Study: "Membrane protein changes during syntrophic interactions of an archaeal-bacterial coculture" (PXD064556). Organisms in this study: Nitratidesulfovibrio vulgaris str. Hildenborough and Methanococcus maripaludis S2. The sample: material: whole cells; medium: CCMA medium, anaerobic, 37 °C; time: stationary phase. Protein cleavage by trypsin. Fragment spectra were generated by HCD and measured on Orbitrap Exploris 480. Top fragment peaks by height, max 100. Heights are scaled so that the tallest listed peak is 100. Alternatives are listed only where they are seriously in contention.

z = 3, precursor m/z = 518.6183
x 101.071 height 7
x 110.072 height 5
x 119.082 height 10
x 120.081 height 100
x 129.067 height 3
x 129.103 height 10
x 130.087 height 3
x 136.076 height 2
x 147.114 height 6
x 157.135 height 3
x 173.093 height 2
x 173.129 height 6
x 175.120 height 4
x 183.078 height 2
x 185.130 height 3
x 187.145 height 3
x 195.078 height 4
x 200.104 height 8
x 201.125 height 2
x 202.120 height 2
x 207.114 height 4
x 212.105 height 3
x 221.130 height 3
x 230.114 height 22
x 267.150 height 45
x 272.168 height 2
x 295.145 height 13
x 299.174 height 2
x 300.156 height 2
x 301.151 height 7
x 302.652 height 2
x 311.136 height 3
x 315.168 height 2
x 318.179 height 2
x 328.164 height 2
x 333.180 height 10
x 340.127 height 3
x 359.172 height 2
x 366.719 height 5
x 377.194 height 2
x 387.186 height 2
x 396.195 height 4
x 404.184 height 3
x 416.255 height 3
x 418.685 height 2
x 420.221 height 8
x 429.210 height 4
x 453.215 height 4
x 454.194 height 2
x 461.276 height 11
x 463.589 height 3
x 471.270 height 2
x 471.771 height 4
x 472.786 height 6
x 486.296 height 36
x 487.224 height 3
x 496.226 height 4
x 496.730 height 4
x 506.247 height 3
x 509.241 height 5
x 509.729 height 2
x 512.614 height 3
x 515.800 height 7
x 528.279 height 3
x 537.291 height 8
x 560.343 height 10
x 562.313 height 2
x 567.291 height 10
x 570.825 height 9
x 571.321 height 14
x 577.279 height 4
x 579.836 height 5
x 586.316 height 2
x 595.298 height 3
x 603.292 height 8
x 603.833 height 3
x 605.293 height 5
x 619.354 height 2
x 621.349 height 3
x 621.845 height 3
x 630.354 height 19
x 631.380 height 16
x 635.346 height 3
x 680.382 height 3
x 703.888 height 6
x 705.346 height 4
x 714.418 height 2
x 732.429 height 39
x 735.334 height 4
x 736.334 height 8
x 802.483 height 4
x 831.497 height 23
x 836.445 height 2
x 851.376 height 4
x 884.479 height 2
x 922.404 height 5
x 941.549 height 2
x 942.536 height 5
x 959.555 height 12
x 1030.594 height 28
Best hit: FFTQAQVTAVKGEK
Est. probability: 0.99
Modifications: none
Formula: C71H112N18O21
Calculated mass: 1552.8249 Da
Error: +5.2 ppm
Backbone bonds with an ion: 12 of 13
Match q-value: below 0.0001
Taxon: Nitratidesulfovibrio vulgaris
Neutral mass: 1552.833 Da
Order taken from the database: G12-E13
Ion assignments: 101.071 (Q immonium) | 120.081 (F immonium) | 129.103 (y1-H2O) | 130.087 (y1-NH3) | 147.114 (y1) | 173.093 (int. TA) | 173.129 (int. VT-CO) | 200.104 (int. QA) | 201.125 (int. VT) | 202.120 (int. TQ-CO) | 212.105 (int. TQ-H2O) | 230.114 (int. TQ) | 267.150 (a2) | 295.145 (b2) | 299.174 (int. AQV) | 301.151 (int. TQA) | 315.168 (y3-H2O) | 328.164 (int. QAQ) | 333.180 (y3) | 366.719 (y7++) | 396.195 (b3) | 416.255 (y8++) | 429.210 (int. TQAQ) | 461.276 (y4) | 471.771 (y9-NH3++) | 506.247 (b4-H2O) | 512.614 (prec-H2O+++) | 515.800 (y10++) | 560.343 (y5) | 570.825 (y11-H2O++) | 571.321 (y11-NH3++) | 577.279 (b5-H2O) | 579.836 (y11++) | 621.349 (y12-H2O++) | 621.845 (y12-NH3++) | 630.354 (y12++) | 631.380 (y6) | 703.888 (y13++) | 705.346 (b6-H2O) | 714.418 (y7-H2O) | 732.429 (y7) | 831.497 (y8) | 941.549 (y9-H2O) | 942.536 (y9-NH3) | 959.555 (y9) | 1030.594 (y10)